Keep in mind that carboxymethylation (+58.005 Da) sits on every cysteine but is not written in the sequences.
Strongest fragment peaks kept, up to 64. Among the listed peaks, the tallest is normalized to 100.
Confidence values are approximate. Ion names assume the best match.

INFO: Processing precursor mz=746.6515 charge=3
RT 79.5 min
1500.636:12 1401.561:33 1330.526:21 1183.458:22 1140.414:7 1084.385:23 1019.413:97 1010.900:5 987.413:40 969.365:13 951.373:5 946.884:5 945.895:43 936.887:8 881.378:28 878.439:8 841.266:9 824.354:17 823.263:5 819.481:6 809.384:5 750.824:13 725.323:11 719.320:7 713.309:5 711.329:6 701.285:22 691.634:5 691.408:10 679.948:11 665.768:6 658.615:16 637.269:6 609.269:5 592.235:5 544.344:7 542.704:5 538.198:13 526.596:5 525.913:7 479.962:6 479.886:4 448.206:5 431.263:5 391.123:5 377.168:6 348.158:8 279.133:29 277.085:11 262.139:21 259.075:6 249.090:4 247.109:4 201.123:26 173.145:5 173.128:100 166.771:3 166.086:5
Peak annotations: a2 = 173.13 | y17²⁺ = 1019.41 | y16²⁺ = 945.90 | y17-CH4SO²⁺ = 987.41 | y12 = 1401.56 | y15²⁺ = 881.38 | b2 = 201.12 | y9 = 1084.39 | y10 = 1183.46 | y12²⁺ = 701.29 | y2 = 262.14 | y11 = 1330.53 | y14²⁺ = 824.35 | int(M(ox)ENF) = 538.20 | y13²⁺ = 750.82 | y8 = 969.37 | y13 = 1500.64 | parent-CH4SO³⁺ = 725.32 | int(M(ox)E) = 277.09 | y17³⁺ = 679.95 | y7 = 841.27 | b3 = 348.16 | y16-H2O²⁺ = 936.89 | y3 = 377.17 | int(M(ox)E-H2O) = 259.08 | y11²⁺ = 665.77 | y9²⁺ = 542.70 | y10²⁺ = 592.24 | y4 = 448.21 | y7-H2O = 823.26 | y17-NH3²⁺ = 1010.90 | int(M(ox)E-CO) = 249.09 | int(VM(ox)) = 247.11
Sequences that fit: {"TVM(ox)ENFVAFVDKCCAADDK": "99%"}
PTMs: oxidation on M3
Calculated mass: 2236.9327 Da
Share of listed intensity explained: 79%
Cleavages seen: 14 of 18
Neutral mass: 2236.933 Da
Order not fixed by the main ion series: T1-V2, C13-A15, D18-K19

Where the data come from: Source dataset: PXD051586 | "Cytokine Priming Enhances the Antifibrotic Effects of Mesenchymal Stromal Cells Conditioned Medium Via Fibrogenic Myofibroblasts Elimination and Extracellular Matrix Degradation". The sample material stems from Homo sapiens. Recorded for this sample: strain: adipose-derived mesenchymal stromal cells; material: conditioned medium; treatment: none (resting); extract: proteins retained on 3 kDa filter. Protease for the digest: trypsin. Spectra were acquired on Orbitrap Fusion.